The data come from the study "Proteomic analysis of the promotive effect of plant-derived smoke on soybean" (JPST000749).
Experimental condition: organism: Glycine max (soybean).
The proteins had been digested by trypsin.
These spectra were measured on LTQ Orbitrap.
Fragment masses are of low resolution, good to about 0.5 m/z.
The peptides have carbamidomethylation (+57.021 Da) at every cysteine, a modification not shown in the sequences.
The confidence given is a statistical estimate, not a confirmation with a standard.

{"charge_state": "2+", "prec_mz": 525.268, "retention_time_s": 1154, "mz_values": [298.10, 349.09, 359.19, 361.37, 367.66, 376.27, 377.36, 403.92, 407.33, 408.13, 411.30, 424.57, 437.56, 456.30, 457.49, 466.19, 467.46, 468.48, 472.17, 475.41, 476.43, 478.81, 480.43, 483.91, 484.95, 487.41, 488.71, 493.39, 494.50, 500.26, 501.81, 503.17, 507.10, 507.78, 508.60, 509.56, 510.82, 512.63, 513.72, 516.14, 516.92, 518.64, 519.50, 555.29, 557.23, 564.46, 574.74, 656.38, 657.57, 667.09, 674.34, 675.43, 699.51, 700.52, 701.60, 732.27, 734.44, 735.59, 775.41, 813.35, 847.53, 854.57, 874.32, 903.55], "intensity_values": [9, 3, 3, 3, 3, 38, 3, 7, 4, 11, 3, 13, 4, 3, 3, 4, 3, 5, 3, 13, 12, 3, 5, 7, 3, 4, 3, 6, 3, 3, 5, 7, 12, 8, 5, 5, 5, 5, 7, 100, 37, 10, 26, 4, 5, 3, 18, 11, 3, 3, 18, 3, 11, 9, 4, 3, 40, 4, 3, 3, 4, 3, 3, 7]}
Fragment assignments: [(298.10, "b3-H2O"), (376.27, "y3"), (377.36, "y3+i"), (424.57, "y7²⁺"), (475.41, "y4"), (516.14, "precursor-H2O²⁺"), (656.38, "b6-H2O"), (657.57, "b6-H2O+i"), (674.34, "b6"), (675.43, "b6+i"), (734.44, "y6"), (735.59, "y6+i"), (775.41, "b7"), (847.53, "y7"), (903.55, "b8")]
Peptide: DSICVVTQK [very high]
Modified residues: only the fixed ones | Calculated mass: 1048.5223 Da | Share of listed intensity explained: 46% | Backbone bonds with an ion: 6 of 8 | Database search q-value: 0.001 | Precursor neutral mass: 1048.521 Da | Order not fixed by the main ion series: D1-S2, C4-V5